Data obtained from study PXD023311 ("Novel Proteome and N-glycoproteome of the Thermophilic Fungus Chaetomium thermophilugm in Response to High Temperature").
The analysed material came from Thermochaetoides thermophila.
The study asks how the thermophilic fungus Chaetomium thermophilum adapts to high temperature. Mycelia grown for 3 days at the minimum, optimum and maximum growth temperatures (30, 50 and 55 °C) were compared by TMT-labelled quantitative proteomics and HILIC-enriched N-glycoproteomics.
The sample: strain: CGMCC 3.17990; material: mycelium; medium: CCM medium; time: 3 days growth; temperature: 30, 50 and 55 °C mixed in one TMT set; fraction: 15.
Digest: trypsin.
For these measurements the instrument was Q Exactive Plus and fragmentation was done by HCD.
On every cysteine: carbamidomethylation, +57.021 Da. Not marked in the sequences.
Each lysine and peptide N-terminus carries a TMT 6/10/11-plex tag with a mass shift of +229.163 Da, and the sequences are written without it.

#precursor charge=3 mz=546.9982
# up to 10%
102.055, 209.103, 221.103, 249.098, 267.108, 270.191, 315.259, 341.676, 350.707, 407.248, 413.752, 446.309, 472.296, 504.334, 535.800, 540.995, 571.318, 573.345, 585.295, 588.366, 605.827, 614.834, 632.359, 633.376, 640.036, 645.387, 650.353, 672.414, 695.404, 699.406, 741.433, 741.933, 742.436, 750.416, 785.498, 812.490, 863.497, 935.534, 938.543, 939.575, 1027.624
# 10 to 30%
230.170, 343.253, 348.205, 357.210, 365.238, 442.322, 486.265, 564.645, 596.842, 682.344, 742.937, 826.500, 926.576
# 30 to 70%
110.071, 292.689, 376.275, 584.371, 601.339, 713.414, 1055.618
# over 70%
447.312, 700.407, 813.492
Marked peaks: 376.275 -> y1; 447.312 -> y2; 584.371 -> y3; 292.689 -> y3^2; 713.414 -> y4; 357.210 -> y4^2; 826.500 -> y5; 413.752 -> y5^2; 939.575 -> y6; 343.253 -> b1; 472.296 -> b2; 601.339 -> b3; 700.407 -> b4; 813.492 -> b5; 926.576 -> b6; 1055.618 -> b7; 596.842 -> b8^2; 632.359 -> b9^2; 695.404 -> y4-H2O; 348.205 -> y4-H2O^2; 315.259 -> a1; 573.345 -> a3; 672.414 -> a4; 785.498 -> a5; 1027.624 -> a7; 540.995 -> prec-H2O^3; 209.103 -> int(HA); 249.098 -> int(EH-H2O); 267.108 -> int(EH); 102.055 -> E immonium; 110.071 -> H immonium; 230.170 -> whole tag
Candidates, best first:
* LEEVLLEHAK, probability 99%
Modified residues: only the fixed ones
Elemental formula: C69[13C]8H129N15[15N]2O21
Calculated monoisotopic mass: 1637.9758 Da
Share of listed intensity explained: 78%
Organism: Chaetomium thermophilum